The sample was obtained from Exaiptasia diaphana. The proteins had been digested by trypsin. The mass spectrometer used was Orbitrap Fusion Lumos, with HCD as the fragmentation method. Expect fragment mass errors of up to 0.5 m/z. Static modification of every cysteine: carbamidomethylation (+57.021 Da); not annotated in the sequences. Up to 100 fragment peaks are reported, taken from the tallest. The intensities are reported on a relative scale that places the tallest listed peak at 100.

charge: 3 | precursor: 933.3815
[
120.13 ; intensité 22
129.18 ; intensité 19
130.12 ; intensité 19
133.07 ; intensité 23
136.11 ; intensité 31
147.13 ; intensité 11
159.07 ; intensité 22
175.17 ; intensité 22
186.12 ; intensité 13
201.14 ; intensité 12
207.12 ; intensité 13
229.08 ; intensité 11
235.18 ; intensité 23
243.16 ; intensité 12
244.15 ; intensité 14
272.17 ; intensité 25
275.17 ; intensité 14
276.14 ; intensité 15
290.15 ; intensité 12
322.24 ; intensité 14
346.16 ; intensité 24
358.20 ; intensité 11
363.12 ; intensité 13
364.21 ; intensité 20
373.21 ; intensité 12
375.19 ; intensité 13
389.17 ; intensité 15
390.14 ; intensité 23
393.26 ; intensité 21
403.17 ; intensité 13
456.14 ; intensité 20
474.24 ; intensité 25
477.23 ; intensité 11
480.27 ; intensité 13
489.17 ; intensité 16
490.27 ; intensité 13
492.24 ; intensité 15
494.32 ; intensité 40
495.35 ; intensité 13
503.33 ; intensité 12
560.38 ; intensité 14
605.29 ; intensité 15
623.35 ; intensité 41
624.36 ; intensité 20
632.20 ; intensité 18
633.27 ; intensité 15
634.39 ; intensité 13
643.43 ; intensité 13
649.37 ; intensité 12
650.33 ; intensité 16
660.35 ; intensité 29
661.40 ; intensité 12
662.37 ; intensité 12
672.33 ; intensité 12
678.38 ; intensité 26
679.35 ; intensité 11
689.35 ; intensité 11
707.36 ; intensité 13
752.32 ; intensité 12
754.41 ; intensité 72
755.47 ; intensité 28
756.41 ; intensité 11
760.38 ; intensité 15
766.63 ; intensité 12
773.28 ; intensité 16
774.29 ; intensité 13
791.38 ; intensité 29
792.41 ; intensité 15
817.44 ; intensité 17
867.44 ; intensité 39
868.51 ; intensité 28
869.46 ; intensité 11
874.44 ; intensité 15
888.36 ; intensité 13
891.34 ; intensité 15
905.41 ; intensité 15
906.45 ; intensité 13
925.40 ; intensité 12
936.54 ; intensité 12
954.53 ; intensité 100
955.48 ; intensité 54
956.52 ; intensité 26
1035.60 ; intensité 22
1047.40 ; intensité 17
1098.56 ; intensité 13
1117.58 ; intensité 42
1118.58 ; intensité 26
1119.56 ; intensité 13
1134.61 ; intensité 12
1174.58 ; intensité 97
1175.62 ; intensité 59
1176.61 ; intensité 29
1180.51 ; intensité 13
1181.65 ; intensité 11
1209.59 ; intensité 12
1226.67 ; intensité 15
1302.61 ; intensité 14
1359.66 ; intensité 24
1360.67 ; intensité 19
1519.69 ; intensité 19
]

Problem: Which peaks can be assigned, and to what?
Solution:
175.17	y1+ +R
322.24	y2+ +F
393.26	y3+ +A
494.32	y4+ +T
623.35	y5+ +E
754.41	y6+ +M
867.44	y7+ +L
954.53	y8+ +S
1117.58	y9+ +Y
1174.58	y10+ +G
1302.61	y11+ +Q
1359.66	y12+ +G
1519.69	y13+ +C
760.38	y13++
290.15	b2+ +EC
492.24	b4+ +SD
791.38	b6+ +WL
905.41	b7+ +N
1180.51	b9+ +CD
936.54	y8-H2O+
888.36	b7-NH3+
1047.40	b8-H2O+
120.13	imm(F)
136.11	imm(Y)
159.07	imm(W)
495.35	y4+ M+1
624.36	y5+ M+1
755.47	y6+ M+1
792.41	b6+ M+1
868.51	y7+ M+1
955.48	y8+ M+1
1118.58	y9+ M+1
1175.62	y10+ M+1
1181.65	b9+ M+1
1360.67	y12+ M+1

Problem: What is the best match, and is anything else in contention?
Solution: ECSDWLNCDVCGQGYSLMETAFR
Assignment confidence: 0.99
Also possible: none close